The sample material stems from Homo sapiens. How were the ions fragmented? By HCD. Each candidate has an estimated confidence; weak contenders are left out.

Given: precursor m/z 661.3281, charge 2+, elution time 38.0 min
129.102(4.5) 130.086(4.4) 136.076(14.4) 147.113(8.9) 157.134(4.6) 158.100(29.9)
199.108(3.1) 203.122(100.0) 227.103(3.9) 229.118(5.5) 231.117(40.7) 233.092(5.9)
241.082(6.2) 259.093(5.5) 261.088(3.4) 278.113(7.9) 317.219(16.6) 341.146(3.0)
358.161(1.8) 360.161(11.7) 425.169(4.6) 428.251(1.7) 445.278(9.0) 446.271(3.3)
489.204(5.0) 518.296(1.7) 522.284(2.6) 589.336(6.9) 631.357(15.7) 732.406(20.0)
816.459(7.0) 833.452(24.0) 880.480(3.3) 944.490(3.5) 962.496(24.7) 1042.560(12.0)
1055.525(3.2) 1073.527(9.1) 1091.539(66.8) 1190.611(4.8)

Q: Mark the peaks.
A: 147.113 is y1 +K, 317.219 is y3 +GL, 445.278 is y4 +Q, 631.357 is y5 +W, 732.406 is y6 +T, 833.452 is y7 +T, 962.496 is y8 +E, 1091.539 is y9 +E, 1190.611 is y10 +V, 231.117 is b2 +MV, 360.161 is b3 +E, 489.204 is b4 +E, 129.102 is y1-H2O, 130.086 is y1-NH3, 428.251 is y4-NH3, 944.490 is y8-H2O, 1073.527 is y9-H2O, 203.122 is a2, 229.118 is VE internal, 241.082 is EE-H2O internal, 259.093 is EE internal, 358.161 is VEE internal

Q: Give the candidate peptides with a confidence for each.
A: MVEETTWQGLK (confidence 99%)

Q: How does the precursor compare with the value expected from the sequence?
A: A theoretical m/z of 661.3265 puts the error at +2.5 ppm.

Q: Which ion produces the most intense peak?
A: The peak at m/z 203.122 belongs to a2, i.e. the first 2 residues (MV), charge 1+, minus CO.